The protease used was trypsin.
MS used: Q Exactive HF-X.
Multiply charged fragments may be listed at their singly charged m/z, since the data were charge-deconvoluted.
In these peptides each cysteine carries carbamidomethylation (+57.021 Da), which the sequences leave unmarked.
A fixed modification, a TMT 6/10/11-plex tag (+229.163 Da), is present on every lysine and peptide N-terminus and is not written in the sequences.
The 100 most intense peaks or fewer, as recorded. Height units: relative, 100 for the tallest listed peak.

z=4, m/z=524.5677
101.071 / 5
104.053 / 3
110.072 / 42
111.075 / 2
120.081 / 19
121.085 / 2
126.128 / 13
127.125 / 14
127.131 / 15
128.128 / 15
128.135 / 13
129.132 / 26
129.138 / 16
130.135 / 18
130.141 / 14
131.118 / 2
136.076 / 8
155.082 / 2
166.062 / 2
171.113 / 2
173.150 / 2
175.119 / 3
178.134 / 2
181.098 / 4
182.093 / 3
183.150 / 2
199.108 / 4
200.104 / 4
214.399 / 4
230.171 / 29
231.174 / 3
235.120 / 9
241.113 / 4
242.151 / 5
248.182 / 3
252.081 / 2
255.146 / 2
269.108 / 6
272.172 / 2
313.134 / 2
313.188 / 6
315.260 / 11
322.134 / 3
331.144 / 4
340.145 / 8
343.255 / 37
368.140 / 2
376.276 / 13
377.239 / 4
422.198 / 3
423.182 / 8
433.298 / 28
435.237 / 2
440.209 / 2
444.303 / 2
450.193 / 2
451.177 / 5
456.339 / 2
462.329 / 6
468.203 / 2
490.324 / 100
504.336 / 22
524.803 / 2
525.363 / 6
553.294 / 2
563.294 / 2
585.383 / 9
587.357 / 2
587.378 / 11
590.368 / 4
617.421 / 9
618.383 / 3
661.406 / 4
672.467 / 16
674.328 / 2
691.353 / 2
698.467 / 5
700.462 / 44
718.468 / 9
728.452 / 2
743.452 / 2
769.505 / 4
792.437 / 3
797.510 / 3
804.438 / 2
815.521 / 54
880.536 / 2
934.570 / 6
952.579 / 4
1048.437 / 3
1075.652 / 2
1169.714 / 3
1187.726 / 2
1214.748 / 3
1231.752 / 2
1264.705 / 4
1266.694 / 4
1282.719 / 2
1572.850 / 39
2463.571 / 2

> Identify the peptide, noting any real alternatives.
{"LFPLIQAMHPTLAGK": "confident, 99%"}

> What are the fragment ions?
ion	m/z
imm Q	101.071
imm M	104.053
imm H	110.072
imm H M+1	111.075
imm F	120.081
imm F M+1	121.085
reporter	126.128
reporter	127.125
reporter	127.131
reporter	128.128
reporter	128.135
reporter	129.132
reporter	129.138
reporter	130.135
reporter	130.141
internal PT-28	171.113
internal PT-18	181.098
internal PT	199.108
internal QA	200.104
cleaved tag	230.171
cleaved tag M+1	231.174
internal HP	235.120
internal MH-28	241.113
internal IQ	242.151
internal MH	269.108
internal IQA	313.188
a_1	315.260
internal QAM	331.144
internal AMH	340.145
b_1	343.255
y_1	376.276
y_2	433.298
a_2	462.329
internal QAMH	468.203
b_2	490.324
y_3	504.336
b_3	587.378
y_4	617.421
a_4	672.467
b_4	700.462
y_5	718.468
y_6-18	797.510
y_6	815.521
y_7-18	934.570
y_7	952.579
y_10-18	1264.705
y_10	1282.719

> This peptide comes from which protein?
Polyadenylate-binding protein 1 (PABPC1, P11940), residues 566 to 580; number of other genes with the same peptide: 1.

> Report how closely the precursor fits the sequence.
Referenced to the computed m/z of 524.5680, the error is -0.6 ppm.

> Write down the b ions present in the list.
b1, b2, b3 and b4.

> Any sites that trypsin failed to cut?
No, none.